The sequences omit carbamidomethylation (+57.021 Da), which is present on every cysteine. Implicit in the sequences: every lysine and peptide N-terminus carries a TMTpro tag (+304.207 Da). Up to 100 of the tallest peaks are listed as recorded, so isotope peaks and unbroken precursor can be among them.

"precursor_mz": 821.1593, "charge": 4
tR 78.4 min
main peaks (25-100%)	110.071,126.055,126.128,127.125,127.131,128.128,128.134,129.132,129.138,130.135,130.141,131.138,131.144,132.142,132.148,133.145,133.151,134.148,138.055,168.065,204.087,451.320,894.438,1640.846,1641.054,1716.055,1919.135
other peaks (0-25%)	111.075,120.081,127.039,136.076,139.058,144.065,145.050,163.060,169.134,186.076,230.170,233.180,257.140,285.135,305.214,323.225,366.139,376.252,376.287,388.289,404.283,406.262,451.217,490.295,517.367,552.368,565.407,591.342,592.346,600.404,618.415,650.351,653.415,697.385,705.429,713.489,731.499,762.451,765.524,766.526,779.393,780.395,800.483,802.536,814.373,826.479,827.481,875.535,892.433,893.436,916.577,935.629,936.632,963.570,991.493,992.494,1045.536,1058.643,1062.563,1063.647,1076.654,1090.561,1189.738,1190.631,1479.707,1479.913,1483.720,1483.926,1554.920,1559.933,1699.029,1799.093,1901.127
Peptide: VLTLANFTTK, glycosylated (about 1566 Da of glycan, composition uncertain)
Assignment confidence: 90%
Measured neutral mass: 3280.608 Da
Fragment matches:
| m/z | ion |
|---|---|
| 138.055 | HexNAc fragment oxonium |
| 204.087 | HexNAc oxonium |
| 133.145 | tag reporter |
| 133.151 | tag reporter |
| 129.138 | tag reporter |
| 134.148 | tag reporter |
| 128.134 | tag reporter |
| 131.144 | tag reporter |
| 130.135 | tag reporter |
| 127.125 | tag reporter |
| 130.141 | tag reporter |
| 1919.135 | Y1 |
| 129.132 | tag reporter |
| 128.128 | tag reporter |
| 126.128 | tag reporter |
| 127.131 | tag reporter |
| 132.148 | tag reporter |
| 131.138 | tag reporter |
| 132.142 | tag reporter |
| 1716.055 | Y0 |
| 451.320 | y1 |
| 168.065 | HexNAc-2H2O oxonium |
| 186.076 | HexNAc-H2O oxonium |
| 552.368 | y2 |
| 653.415 | y3 |
| 618.415 | b3 |
| 731.499 | b4 |
| 404.283 | b1 |
| 144.065 | HexNAc fragment oxonium |
| 802.536 | b5 |
| 305.214 | whole tag |
| 517.367 | b2 |
| 366.139 | HexHexNAc oxonium |
| 120.081 | Imm-F |
| 1063.647 | b7 |
| 916.577 | b6 |
| 800.483 | y4 |
| 713.489 | b4-H2O |
| 600.404 | b3-H2O |
| 139.058 | HexNAc fragment oxonium isotope |
| 376.287 | a1 |
| 591.342 | y8-H2O^2+ |

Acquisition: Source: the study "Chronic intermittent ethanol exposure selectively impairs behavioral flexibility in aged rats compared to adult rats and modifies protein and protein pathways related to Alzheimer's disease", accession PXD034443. The sample was sourced from Rattus norvegicus. Sample conditions: material: hippocampus; time: young adult (8 weeks old at start); tmt mix: ethanol gavage and water gavage rats; fraction: 19. Enzyme: trypsin. The experiment used Q Exactive HF as its mass spectrometer.